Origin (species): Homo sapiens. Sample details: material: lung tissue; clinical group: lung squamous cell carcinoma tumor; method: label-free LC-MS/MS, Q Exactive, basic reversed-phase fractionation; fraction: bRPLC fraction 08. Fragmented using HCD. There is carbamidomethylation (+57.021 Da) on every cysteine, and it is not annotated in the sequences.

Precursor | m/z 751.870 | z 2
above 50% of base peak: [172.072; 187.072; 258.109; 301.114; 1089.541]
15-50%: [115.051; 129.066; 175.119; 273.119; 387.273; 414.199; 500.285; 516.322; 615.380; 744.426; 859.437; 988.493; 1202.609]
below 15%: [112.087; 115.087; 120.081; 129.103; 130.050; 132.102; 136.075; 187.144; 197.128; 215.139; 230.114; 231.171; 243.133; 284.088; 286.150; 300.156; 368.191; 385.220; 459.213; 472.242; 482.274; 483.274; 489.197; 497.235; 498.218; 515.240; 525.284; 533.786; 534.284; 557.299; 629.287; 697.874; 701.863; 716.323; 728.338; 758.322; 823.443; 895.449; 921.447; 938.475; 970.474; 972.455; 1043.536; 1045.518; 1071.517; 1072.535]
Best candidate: [Carbamyl]-AGELTEDEVERVI
Assignment confidence: very strong
Mods: carbamylation on the N-terminus
Elemental formula: C62H103N17O26
Calculated monoisotopic mass: 1501.7260 Da
Observed mass: 1501.725 Da
Identified fragments:
- 112.087: R-17 immonium
- 115.051: b1
- 132.102: y1
- 172.072: b2
- 187.072: int(GE)
- 187.144: int(LT-28)
- 197.128: int(LT-18)
- 215.139: int(LT)
- 231.171: y2
- 243.133: int(EL)
- 273.119: a3
- 286.150: int(ER)
- 300.156: int(GEL)
- 301.114: b3
- 385.220: int(VER)
- 387.273: y3
- 414.199: b4
- 497.235: b5-18
- 515.240: b5
- 516.322: y4
- 615.380: y5
- 744.426: y6
- 859.437: y7
- 970.474: y8-18
- 988.493: y8
- 1071.517: y9-18
- 1072.535: y9-17
- 1089.541: y9
- 1202.609: y10